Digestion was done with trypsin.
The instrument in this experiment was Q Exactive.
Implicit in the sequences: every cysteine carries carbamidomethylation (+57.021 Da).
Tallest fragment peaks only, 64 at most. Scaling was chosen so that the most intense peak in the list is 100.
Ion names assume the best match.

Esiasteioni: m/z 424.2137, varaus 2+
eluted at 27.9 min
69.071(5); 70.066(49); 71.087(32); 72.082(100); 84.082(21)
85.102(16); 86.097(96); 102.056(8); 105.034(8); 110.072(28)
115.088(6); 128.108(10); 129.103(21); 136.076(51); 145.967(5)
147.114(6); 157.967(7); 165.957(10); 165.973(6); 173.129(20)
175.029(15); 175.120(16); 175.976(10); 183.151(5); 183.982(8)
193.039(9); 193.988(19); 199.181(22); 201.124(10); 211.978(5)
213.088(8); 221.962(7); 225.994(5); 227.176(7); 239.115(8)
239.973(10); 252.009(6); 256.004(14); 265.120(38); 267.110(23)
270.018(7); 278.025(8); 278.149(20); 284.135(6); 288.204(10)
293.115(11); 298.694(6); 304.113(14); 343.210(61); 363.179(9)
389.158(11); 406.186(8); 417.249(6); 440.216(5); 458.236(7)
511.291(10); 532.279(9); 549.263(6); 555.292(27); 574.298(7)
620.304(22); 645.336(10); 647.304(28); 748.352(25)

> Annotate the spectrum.
72.082: immonium V
86.097: immonium L/I
102.056: immonium E
173.129: a(2)
175.120: y(1)
201.124: b(2)
288.204: y(2)
417.249: y(3)
532.279: y(4)
647.304: y(5)
748.352: y(6)

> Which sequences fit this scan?
VTDDEIR 90%